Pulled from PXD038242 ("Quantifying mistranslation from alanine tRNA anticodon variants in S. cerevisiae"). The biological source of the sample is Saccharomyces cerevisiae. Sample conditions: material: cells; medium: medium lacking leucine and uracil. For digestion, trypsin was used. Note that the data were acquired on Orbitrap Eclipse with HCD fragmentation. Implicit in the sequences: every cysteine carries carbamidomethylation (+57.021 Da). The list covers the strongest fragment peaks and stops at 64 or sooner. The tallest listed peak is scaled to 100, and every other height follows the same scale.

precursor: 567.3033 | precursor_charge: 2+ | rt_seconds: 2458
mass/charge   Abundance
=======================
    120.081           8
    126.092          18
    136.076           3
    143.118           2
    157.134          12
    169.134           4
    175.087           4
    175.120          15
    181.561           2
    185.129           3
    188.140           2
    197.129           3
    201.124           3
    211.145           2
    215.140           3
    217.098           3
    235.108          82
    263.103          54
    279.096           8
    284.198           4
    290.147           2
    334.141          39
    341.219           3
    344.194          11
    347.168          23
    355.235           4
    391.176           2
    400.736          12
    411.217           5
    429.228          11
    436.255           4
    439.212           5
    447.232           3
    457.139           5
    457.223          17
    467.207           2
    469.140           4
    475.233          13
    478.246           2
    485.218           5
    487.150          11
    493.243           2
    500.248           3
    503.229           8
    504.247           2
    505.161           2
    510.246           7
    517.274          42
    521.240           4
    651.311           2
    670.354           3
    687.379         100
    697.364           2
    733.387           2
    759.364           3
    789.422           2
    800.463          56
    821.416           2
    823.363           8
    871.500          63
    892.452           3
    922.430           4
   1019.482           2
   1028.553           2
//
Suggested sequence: DFAIK(+42.01)K(+42.01)GDR
Conf.: very likely, 90%
Matched intensity: 76%
Bond coverage: 7 of 8
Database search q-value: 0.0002
Protein match: Deoxyuridine 5'-triphosphate nucleotidohydrolase (DUT1, P33317)
Order not shown by the fragments: D1-F2
What each peak is: 120.081 (F immonium), 126.092 (K(ac)-NH3 immonium), 143.118 (K(ac) immonium), 157.134 (internal AI-CO), 175.120 (y1), 185.129 (internal AI), 235.108 (a2), 263.103 (b2), 284.198 (internal IK(+42.01)), 290.147 (y2), 334.141 (b3), 341.219 (internal K(+42.01)K(+42.01)), 344.194 (y5²⁺), 347.168 (y3), 355.235 (internal AIK(+42.01)), 400.736 (y6²⁺), 436.255 (y7²⁺), 500.248 (y4-NH3), 517.274 (y4), 670.354 (y5-NH3), 687.379 (y5), 800.463 (y6), 871.500 (y7)